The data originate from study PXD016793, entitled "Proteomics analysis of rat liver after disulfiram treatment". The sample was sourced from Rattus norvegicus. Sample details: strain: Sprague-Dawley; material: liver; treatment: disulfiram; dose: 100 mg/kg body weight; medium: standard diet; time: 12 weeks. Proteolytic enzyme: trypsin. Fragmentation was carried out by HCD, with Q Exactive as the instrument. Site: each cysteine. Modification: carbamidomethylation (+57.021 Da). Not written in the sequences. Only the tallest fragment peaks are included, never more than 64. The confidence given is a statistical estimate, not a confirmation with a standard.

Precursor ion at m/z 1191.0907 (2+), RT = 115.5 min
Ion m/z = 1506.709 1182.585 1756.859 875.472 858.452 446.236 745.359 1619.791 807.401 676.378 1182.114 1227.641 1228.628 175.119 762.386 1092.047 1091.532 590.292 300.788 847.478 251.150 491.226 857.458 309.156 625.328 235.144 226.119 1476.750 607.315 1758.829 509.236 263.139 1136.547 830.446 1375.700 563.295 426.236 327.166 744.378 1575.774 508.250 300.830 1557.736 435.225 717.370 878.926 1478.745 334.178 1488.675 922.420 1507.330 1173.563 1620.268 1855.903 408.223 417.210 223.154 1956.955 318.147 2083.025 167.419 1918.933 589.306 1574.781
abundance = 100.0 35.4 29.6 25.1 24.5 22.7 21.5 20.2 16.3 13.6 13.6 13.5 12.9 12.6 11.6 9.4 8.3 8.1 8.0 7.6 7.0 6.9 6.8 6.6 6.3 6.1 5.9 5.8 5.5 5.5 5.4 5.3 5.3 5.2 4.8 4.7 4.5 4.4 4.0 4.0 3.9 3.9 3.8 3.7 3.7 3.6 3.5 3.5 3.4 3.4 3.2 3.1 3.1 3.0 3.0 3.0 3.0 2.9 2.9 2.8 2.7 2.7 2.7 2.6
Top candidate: QAPQTVHLPSGETLDVFDAAER (high)
Mods: none; Molecular formula: C103H161N29O36; Calculated mass: 2380.1659 Da; Mass error: +0.4 ppm; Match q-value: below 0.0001; Protein match: Cytoplasmic aconitate hydratase (Aco1, Q63270); Organism: Rattus norvegicus; Residues whose order the peaks leave open: Q1-A2, P3-Q4, P9-E12, T13-L14, V16-D18, A19-E21
Peak annotations: 175.119 -> y1, 223.154 -> int HL-CO, 226.119 -> int PQ, 251.150 -> int HL, 309.156 -> int PQT-H2O, 327.166 -> int PQT, 426.236 -> int PQTV, 446.236 -> y4, 508.250 -> b5-H2O, 509.236 -> b5-NH3, 563.295 -> int PQTVH, 607.315 -> b6-H2O, 625.328 -> b6, 676.378 -> int PQTVHL, 744.378 -> b7-H2O, 745.359 -> b7-NH3, 762.386 -> b7, 807.401 -> y7, 847.478 -> a8, 857.458 -> b8-H2O, 858.452 -> b8-NH3, 875.472 -> b8, 878.926 -> y16 2+, 922.420 -> y8, 1091.532 -> y20 2+, 1136.547 -> y10, 1182.585 -> precursor-NH3 2+, 1488.675 -> y14-H2O, 1506.709 -> y14, 1557.736 -> b15-NH3, 1574.781 -> b15, 1575.774 -> b15 iso1, 1619.791 -> y15, 1756.859 -> y16, 1855.903 -> y17, 1918.933 -> b18-NH3, 1956.955 -> y18